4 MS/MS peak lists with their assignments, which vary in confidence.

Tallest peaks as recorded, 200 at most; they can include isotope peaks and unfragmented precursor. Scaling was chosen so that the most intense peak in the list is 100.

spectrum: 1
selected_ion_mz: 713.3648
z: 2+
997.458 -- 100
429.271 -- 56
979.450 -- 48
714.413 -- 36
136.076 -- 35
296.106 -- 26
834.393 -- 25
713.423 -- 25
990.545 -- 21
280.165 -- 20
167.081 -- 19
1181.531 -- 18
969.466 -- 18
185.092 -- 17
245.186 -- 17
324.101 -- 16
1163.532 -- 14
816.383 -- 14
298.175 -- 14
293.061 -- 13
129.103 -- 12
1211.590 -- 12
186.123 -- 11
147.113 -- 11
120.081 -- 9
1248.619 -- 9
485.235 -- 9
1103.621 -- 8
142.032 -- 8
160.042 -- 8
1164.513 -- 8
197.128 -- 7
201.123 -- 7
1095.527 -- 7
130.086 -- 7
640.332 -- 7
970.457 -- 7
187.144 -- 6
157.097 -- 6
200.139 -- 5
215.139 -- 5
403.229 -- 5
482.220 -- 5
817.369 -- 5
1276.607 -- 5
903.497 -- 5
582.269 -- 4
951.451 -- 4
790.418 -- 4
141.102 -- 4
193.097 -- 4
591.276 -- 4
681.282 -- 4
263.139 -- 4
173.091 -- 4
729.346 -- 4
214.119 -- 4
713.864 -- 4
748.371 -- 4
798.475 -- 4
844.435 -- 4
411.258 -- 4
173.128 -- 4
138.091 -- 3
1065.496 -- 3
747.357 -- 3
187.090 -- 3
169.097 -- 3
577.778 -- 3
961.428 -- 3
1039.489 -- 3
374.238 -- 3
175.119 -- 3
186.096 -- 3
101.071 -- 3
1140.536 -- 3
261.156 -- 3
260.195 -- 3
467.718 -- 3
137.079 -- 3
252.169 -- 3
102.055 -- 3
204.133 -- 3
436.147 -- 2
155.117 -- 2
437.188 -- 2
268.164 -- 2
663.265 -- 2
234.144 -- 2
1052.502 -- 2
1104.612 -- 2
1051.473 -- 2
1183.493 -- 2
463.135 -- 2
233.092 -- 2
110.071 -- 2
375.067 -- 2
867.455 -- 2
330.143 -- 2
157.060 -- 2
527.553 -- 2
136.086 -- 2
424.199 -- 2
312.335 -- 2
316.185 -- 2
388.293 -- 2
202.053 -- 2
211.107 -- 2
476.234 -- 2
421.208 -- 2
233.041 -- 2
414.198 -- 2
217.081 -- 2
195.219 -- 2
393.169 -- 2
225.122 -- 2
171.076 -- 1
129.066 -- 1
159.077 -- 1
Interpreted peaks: 129.103 -> y1-H2O, 1211.590 -> y11, 147.113 -> y1, 120.081 -> imm F, 197.128 -> b2-H2O, 130.086 -> y1-NH3, 640.332 -> y6, 187.144 -> a2, 215.139 -> b2, 1039.489 -> y9, 1140.536 -> y10, 268.164 -> b3-H2O, 234.144 -> y2, 867.455 -> y8
Best candidate: LTATD(cam)NLSFTASK - possible, 40%

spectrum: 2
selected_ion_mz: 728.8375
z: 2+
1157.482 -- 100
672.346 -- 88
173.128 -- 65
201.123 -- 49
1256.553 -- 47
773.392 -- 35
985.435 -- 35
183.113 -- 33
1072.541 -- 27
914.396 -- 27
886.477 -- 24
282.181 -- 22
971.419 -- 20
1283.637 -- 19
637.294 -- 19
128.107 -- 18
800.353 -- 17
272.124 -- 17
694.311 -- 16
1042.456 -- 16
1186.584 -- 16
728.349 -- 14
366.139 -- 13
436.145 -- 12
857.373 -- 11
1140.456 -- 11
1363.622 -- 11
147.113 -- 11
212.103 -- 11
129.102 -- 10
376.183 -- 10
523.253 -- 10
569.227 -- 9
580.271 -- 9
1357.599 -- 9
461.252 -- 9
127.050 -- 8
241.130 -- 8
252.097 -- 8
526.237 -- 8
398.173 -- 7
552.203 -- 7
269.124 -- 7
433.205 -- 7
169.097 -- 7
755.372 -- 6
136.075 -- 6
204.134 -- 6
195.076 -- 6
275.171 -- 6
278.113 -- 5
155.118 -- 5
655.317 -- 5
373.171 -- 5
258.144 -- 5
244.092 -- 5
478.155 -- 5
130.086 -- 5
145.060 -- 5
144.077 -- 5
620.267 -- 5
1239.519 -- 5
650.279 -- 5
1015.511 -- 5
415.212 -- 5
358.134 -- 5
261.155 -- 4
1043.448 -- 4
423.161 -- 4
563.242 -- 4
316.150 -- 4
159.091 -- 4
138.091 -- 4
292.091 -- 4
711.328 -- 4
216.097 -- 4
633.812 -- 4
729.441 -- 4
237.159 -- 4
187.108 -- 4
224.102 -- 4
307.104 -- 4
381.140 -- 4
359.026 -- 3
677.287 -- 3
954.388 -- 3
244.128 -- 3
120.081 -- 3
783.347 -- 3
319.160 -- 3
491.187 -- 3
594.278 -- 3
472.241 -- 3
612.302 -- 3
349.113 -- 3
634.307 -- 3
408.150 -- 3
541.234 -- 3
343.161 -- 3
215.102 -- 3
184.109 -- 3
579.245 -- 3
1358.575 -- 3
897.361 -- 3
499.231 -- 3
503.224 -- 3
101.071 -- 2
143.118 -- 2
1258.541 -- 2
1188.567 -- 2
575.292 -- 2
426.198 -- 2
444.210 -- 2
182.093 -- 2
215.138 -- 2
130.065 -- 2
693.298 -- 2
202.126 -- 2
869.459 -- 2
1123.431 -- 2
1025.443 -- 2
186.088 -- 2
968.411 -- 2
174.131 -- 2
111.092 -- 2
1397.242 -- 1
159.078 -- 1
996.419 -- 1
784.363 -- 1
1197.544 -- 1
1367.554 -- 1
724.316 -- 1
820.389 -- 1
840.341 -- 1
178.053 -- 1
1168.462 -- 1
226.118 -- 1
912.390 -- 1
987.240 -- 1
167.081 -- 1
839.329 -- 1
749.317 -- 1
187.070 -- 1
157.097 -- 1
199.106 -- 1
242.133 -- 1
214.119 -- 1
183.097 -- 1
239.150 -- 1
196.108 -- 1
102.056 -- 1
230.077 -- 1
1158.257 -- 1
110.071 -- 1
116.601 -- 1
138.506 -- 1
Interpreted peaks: 1157.482 -> y9, 173.128 -> a2, 201.123 -> b2, 1256.553 -> y10, 183.113 -> b2-H2O, 282.181 -> b3-H2O, 971.419 -> y7, 694.311 -> y5, 1042.456 -> y8, 857.373 -> y6, 1140.456 -> y9-NH3, 147.113 -> y1, 129.102 -> y1-H2O, 580.271 -> y4, 1357.599 -> y11, 433.205 -> y3, 136.075 -> imm Y, 278.113 -> internal NY, 130.086 -> y1-NH3, 620.267 -> y10-NH3²⁺, 1239.519 -> y10-NH3, 415.212 -> b4, 563.242 -> y4-NH3, 316.150 -> internal TVD, 187.108 -> internal VD-CO, 677.287 -> y5-NH3, 954.388 -> y7-NH3, 120.081 -> imm F, 319.160 -> y2, 215.102 -> internal VD, 579.245 -> y9²⁺, 202.126 -> b2 iso1, 186.088 -> internal AN, 174.131 -> a2 iso1, 840.341 -> y6-NH3, 187.070 -> internal DA
Best candidate: VTVDANYNFND(cam)K - possible, 55%; else VTVD(cam)ANYNFNDK - unlikely, 15%

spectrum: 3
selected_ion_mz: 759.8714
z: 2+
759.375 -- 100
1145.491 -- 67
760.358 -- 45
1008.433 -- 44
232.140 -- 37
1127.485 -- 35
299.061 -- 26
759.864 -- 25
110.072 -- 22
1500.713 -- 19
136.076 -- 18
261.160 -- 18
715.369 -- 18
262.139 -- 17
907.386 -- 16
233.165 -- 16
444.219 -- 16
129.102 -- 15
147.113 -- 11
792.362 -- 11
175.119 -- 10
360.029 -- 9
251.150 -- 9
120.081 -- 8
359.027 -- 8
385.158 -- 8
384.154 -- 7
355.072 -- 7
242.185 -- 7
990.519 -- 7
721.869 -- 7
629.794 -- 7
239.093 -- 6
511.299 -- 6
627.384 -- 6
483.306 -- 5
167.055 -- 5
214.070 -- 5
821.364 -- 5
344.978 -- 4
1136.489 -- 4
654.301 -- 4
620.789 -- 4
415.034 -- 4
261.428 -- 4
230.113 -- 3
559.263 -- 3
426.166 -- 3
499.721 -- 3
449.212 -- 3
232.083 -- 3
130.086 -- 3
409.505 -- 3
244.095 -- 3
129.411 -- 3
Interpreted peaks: 1145.491 -> y10, 1008.433 -> y9, 232.140 -> y2, 1127.485 -> y10-H2O, 759.864 -> precursor²⁺, 110.072 -> imm H, 136.076 -> imm Y, 261.160 -> b2, 907.386 -> y8, 233.165 -> a2, 444.219 -> y4, 792.362 -> y7, 175.119 -> y1, 251.150 -> internal IH, 120.081 -> imm F, 629.794 -> y11²⁺, 511.299 -> b4, 483.306 -> a4, 620.789 -> y11-H2O²⁺
Best candidate: LFIHTDYNAPN(deam)GR - confident, 99%

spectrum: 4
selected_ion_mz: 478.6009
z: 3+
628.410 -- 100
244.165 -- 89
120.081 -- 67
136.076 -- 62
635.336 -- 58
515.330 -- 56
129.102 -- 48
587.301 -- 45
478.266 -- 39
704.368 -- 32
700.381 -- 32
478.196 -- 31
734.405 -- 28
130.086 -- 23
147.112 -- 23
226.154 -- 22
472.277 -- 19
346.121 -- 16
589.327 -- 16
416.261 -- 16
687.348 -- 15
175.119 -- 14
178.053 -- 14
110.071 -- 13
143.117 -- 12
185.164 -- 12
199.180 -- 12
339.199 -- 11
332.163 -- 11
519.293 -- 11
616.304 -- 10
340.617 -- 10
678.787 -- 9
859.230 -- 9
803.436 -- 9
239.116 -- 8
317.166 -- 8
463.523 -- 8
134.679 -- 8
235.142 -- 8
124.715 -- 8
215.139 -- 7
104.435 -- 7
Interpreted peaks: 244.165 -> y2, 136.076 -> imm Y, 635.336 -> y5, 129.102 -> y1-H2O, 587.301 -> b5, 700.381 -> b6, 734.405 -> y6, 130.086 -> y1-NH3, 147.112 -> y1, 226.154 -> y2-H2O, 472.277 -> y4, 346.121 -> internal TDE
Best candidate: IKTDEIVYS(fo)IPK - probable, 85%

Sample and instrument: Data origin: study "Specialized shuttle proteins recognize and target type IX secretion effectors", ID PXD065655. Source organism: Flavobacterium johnsoniae. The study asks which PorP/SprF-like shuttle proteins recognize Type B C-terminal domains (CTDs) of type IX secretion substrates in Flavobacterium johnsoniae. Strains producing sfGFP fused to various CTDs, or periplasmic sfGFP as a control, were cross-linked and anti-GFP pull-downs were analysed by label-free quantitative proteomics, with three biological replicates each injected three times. Proteins were subjected to digestion with trypsin. The spectra were recorded on Q Exactive Plus. Where isotope peaks gave a fragment's charge, it was converted to its singly charged m/z.